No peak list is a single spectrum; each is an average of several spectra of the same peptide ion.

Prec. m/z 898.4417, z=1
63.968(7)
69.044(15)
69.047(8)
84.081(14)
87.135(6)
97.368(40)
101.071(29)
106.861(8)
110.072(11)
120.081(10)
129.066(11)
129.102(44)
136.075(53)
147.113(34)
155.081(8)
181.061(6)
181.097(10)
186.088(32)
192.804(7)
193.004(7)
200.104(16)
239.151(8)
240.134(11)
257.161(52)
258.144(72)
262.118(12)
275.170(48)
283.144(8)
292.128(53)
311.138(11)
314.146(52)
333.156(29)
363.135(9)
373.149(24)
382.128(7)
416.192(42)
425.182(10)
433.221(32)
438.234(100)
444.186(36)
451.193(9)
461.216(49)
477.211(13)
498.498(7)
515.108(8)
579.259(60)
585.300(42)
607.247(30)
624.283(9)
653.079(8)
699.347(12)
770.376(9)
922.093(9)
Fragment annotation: 147.113 y1, 275.170 y2, 438.234 y3, 585.300 y4, 699.347 y5, 770.376 y6, 129.066 b2, 200.104 b3, 314.146 b4, 461.216 b5, 624.283 b6, 129.102 y1-H2O, 257.161 y2-H2O, 444.186 b5-NH3, 607.247 b6-NH3, 101.071 a2, 433.221 a5, 186.088 internal-AN, 262.118 internal-NF, 283.144 internal-FY-CO, 292.128 internal-YQ, 311.138 internal-FY, 333.156 internal-ANF, 425.182 internal-NFY, 84.081 imm. K-NH3, 120.081 imm. F, 136.075 imm. Y
Leading candidate: GAANFYQK
How sure: 0.99
PTMs: none; Theoretical neutral mass: 897.4345 Da; Matched intensity: 67%; Organism: Escherichia coli; Order taken from the database: G1-A2

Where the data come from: The sample was obtained from Escherichia coli. Note that fragmentation was by HCD.